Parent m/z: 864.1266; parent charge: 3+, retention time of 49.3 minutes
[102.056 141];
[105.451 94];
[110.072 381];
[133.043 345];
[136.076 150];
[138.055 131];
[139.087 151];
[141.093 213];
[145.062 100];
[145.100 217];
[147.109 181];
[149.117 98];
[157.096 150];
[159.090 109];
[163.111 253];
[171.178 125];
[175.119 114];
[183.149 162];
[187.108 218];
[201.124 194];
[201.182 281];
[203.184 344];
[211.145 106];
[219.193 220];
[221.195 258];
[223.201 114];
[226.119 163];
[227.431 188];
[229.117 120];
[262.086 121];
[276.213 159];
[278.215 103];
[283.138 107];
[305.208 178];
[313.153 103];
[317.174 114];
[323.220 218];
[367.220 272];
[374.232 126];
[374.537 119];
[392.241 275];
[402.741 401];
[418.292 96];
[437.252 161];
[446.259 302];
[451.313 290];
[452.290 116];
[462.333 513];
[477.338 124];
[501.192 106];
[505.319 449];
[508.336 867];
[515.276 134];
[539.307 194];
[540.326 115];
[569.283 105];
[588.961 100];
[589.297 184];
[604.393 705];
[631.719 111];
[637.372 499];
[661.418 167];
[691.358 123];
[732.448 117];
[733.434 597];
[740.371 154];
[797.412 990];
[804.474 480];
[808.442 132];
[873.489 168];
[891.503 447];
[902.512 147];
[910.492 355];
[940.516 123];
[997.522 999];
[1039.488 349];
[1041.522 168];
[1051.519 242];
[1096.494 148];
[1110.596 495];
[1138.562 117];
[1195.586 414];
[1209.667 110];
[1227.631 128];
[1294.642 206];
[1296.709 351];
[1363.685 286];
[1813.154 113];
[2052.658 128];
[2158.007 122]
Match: [iTRAQ8plex]-SLVEASC[Carbamidomethyl]SGVSVLSLC[Carbamidomethyl]E[Carbamidomethyl]K[iTRAQ8plex] [high]
Molecular formula: C95[13C]14H188N28[15N]2O37S2
Calculated mass: 2589.3603 Da
Precursor error: -0.9 ppm
Intensity explained: 47%
Bonds covered: 17 of 17
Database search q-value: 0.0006
Order not fixed by the main ion series: none
Fragment assignments: 102.056: Imm-E, 133.043: Imm-C(cam), 157.096: internal GV, 187.108: internal VS, 201.124: internal LS, 229.117: internal VE, 305.208: whole tag, 392.241: b1, 451.313: y1, 477.338: a2, 505.319: b2, 604.393: b3, 637.372: y2, 733.434: b4, 797.412: y3, 804.474: b5, 873.489: b6-H2O, 891.503: b6, 910.492: y4, 997.522: y5, 1051.519: b7, 1110.596: y6, 1138.562: b8, 1195.586: b9, 1209.667: y7, 1294.642: b10, 1296.709: y8, 1363.685: b11-H2O

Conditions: The sample was obtained from Capra hircus. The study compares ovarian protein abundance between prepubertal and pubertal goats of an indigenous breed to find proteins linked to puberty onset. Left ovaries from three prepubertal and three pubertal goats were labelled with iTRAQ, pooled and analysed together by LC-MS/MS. Ovarian proteins extracted, trypsin digested, iTRAQ labelled and pooled; Easy-nLC 1200 C18 nano-LC (60 min gradient) coupled to Orbitrap Exploris 480, nano-ESI positive, data-dependent acquisition with HCD. Conditions of this sample: strain: Anhui white goat; material: ovary; itraq mix: prepubertal and pubertal ovaries. Proteins were subjected to digestion with trypsin.